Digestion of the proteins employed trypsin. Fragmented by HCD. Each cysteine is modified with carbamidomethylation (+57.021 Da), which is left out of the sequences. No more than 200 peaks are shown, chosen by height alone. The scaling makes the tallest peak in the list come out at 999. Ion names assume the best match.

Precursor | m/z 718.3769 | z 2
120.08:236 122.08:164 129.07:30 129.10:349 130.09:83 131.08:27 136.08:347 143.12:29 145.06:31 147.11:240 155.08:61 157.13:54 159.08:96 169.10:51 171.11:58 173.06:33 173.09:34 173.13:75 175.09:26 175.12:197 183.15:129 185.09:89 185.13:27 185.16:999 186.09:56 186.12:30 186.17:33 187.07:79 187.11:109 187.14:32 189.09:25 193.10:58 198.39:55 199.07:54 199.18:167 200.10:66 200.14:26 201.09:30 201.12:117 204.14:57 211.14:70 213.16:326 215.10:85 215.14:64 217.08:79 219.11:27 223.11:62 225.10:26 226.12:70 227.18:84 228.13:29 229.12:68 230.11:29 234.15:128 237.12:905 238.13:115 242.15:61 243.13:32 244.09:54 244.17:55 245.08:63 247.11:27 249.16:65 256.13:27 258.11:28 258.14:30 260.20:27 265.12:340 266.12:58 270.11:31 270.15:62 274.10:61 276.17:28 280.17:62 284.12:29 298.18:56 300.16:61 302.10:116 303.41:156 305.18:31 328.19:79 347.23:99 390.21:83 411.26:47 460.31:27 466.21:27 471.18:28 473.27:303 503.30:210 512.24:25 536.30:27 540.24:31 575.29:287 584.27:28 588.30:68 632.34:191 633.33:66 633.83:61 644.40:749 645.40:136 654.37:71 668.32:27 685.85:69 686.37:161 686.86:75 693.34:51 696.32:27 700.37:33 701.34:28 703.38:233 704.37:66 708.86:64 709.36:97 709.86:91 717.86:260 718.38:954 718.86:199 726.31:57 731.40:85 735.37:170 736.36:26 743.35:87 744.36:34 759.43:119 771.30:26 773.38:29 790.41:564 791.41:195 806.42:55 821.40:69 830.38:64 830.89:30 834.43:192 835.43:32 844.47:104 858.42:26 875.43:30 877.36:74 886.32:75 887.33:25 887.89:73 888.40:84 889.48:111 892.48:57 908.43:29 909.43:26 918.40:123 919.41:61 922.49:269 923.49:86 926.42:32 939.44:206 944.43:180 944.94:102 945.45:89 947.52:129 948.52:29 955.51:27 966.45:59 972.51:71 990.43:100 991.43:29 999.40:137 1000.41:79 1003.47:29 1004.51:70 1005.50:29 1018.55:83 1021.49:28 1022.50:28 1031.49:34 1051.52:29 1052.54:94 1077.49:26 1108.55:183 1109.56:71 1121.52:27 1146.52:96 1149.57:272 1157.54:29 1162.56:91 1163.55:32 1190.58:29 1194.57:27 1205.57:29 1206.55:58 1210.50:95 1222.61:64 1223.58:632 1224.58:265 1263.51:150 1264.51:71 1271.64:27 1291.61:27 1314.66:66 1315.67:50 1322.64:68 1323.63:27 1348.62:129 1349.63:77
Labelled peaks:
y1	147.11
y2	234.15
y3	347.23
y4	460.31
y6	644.40
y7	759.43
y8	922.49
y10	1108.55
y11	1223.58
y12	1322.64
b2	213.16
b3	328.19
y1-H2O	129.10
y1-NH3	130.09
y11-H2O	1205.57
y11-NH3	1206.55
a2	185.16
precursor-H2O++	709.36
internal PSL-H2O	280.17
internal PSL	298.18
internal DGE	302.10
internal PSLL	411.26
imm Y	136.08
a2 iso1	186.17
y6 iso1	645.40
precursor-H2O++ iso1	709.86
y8 iso1	923.49
y10 iso1	1109.56
y11 iso1	1224.58
ID: IVDGEYDPSLLSK (prob. 0.90)
Mods: none
Chemical formula: C64H102N14O23
Precursor mass error: +10.5 ppm
Bond coverage: 10 of 12